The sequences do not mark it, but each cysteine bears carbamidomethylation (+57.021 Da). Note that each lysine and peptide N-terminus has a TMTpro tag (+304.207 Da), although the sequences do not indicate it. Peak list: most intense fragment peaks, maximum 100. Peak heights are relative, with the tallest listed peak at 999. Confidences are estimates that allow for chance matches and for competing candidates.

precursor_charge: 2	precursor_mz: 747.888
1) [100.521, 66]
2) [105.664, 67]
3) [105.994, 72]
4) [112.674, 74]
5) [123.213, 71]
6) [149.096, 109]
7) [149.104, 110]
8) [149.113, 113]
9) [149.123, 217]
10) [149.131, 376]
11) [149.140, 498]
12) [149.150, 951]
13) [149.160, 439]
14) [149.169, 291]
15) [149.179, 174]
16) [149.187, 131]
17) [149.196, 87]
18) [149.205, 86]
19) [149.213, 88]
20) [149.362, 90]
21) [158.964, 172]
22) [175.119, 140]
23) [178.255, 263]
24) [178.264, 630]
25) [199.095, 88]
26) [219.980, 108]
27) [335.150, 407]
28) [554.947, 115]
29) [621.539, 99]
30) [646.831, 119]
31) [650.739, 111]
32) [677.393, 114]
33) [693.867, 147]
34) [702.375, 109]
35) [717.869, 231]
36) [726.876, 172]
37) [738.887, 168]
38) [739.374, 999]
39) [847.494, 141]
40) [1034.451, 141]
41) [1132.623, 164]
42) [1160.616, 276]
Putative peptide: RSEGLPSECR 98%
Mods: only the fixed ones; Formula: C54[13C]7H104N18[15N]2O21S; Calculated monoisotopic mass: 1493.7581 Da; Explained intensity: 28%; Bond coverage: 5 of 9; Protein: Homeodomain-only protein (Hopx, Q8R1H0); Location: 60-69; Organism: Mus musculus; Order taken from the database: S2-E3, G4-L5, P6-E8
Annotation: y1 = 175.119, y2 = 335.150, b3 = 677.393, precursor-18^2 = 738.887, precursor-17^2 = 739.374, b5 = 847.494, y9 = 1034.451, a8 = 1132.623, b8 = 1160.616

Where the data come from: Material from Mus musculus was analysed. Experimental condition: material: heart. The proteins were cleaved with trypsin. The instrument in this experiment was Orbitrap Fusion Lumos; ions were fragmented by HCD.